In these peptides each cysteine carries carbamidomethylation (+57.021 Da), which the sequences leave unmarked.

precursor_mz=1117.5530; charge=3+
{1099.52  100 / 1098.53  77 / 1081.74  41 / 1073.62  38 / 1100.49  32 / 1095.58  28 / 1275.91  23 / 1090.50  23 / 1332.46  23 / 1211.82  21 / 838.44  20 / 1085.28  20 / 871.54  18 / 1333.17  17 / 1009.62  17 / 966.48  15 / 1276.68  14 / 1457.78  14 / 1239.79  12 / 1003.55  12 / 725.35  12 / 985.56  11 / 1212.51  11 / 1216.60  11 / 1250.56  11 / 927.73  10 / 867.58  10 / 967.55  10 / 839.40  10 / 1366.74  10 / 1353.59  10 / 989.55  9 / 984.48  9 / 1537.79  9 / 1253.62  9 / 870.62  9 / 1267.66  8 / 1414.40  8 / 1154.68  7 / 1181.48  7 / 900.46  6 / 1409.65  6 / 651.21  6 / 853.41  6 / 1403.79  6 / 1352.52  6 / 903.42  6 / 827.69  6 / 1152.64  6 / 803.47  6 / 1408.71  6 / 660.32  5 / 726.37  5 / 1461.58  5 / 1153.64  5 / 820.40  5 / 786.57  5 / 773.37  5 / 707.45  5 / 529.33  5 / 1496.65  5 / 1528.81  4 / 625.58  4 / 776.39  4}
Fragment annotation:
1250.56 y(11)
871.54 y(15)(2+)
1009.62 y(17)(2+) +YL
1212.51 y(20)(2+) +YLE
1333.17 y(22)(2+) +LQ
1414.40 y(23)(2+) +Y
1457.78 y(24)(2+) +S
1537.79 y(25)(2+) +C
1496.65 b(11)
1099.52 b(17)(2+)
1253.62 b(20)(2+) +PPN
1528.81 y(25)-18(2+)
1090.50 b(17)-18(2+)
900.46 a(7)
1073.62 y(18)(2+) or b(8)-18
Match: EFCSYLQYLEYLSQNR(+6.02)PPPNAYELFAK(+4.03), secure, 99%
Modified residues: a heavy SILAC label on R16 and a SILAC label on K27 | Formula: C149[13C]6H218[2H]4N36O45S | Backbone bonds with an ion: 11 of 26 | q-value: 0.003 | Protein's organism: Homo sapiens

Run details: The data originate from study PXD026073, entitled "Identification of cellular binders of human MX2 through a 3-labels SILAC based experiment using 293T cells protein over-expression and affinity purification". Sampled organism(s): Homo sapiens. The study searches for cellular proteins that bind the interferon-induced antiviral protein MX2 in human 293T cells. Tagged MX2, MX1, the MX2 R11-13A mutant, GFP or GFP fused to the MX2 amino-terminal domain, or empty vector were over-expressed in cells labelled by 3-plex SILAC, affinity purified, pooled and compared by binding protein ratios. Sample conditions: strain: 293T; material: cell lysate; extract: streptavidin affinity purification. Digestion was done with trypsin. The instrument in this experiment was LTQ Orbitrap Velos. Low-resolution MS/MS; allow 0.5 m/z on fragment masses.